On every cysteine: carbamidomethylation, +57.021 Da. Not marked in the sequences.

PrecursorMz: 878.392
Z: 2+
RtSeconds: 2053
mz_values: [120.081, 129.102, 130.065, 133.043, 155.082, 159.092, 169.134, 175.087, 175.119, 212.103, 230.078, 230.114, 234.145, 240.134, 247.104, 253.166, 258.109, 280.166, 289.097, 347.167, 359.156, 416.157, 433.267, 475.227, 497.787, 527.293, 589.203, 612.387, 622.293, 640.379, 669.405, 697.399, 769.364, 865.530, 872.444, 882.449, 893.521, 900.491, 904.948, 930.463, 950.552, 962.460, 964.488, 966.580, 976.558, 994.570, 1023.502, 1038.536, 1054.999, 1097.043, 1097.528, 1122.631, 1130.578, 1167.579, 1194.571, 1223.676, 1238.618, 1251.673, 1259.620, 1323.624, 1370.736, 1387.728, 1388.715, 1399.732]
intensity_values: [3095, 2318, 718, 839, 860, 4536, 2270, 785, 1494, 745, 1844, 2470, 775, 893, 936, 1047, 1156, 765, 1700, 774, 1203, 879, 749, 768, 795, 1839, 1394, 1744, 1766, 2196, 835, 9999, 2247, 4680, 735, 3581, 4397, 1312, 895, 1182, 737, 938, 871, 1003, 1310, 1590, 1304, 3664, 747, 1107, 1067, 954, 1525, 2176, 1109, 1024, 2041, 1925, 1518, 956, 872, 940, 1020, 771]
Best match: [Carbamyl]-GECQAEGVLFFQGDR - 85%
Modified residues: carbamylation on the N-terminus
Elemental formula: C74H110N22O26S
Intensity explained: 27%
Bond coverage: 10 of 14
From protein: Hemopexin (HPX, P02790)
Position in protein: 152-166
Peak identities:
mz,ion
120.081,imm(F)
133.043,imm(C(cam))
175.119,y1
230.078,b2
258.109,int. AEG
347.167,y3
475.227,y4
589.203,b5
622.293,y5
769.364,y6
882.449,y7
964.488,y8-NH3
1038.536,y9
1167.579,y10
1238.618,y11

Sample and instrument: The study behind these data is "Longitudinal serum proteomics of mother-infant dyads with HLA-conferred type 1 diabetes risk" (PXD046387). The biological source of the sample is Homo sapiens. Experimental condition: material: serum; clinical group: HLA-conferred type 1 diabetes risk. The peptides come from proteins digested with trypsin. Recorded with HCD fragmentation (instrument: Q Exactive HF).